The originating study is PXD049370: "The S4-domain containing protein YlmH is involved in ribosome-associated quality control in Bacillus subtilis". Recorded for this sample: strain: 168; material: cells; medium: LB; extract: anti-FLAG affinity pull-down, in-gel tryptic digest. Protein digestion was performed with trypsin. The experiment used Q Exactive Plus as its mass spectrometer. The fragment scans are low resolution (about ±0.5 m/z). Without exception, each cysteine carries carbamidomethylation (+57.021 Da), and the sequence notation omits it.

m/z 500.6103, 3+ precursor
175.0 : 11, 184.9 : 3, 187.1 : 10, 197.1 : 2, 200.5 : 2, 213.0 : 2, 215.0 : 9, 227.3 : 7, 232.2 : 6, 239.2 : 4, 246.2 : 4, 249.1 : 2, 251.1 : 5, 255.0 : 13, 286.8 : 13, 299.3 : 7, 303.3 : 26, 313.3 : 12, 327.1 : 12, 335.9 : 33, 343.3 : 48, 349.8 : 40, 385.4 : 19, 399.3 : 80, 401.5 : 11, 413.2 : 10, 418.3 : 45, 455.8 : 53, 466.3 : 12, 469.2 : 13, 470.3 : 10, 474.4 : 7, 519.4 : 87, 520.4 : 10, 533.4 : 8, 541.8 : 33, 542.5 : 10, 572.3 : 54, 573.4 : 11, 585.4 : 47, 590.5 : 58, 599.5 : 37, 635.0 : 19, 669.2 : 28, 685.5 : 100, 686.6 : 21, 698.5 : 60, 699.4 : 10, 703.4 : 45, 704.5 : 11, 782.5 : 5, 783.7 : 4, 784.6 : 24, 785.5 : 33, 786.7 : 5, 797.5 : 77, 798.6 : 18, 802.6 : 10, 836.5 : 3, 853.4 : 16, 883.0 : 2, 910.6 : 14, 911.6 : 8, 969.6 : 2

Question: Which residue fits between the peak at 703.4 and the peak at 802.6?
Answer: The interval measures 99.2 and matches valine (V), residue mass 99.1.

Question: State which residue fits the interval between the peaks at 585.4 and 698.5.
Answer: Delta = 113.1; match: leucine or isoleucine (L/I) (residue mass 113.1).

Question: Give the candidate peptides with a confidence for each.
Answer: {"KDVNQIVIATDAGR": "confident"}

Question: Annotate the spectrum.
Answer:
227.3: b2-NH3
232.2: y2
303.3: y3
343.3: b3
349.8: b6 2+
399.3: b7 2+
418.3: y4
455.8: b8 2+
519.4: y5
520.4: y5 13C
541.8: b10 2+
585.4: b5
590.5: y6
599.5: b11 2+
635.0: b12 2+
698.5: b6
699.4: b6 13C
703.4: y7
704.5: y7 13C
797.5: b7
798.6: b7 13C
802.6: y8
910.6: b8
911.6: b8 13C

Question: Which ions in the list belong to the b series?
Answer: b3, b5, b6, b7, b8, b10, b11 and b12.

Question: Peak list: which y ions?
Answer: y2, y3, y4, y5, y6, y7 and y8.

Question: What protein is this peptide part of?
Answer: DNA topoisomerase 3 (topB, P96583), residues 95 to 108.

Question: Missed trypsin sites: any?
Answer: 1 missed, following K1.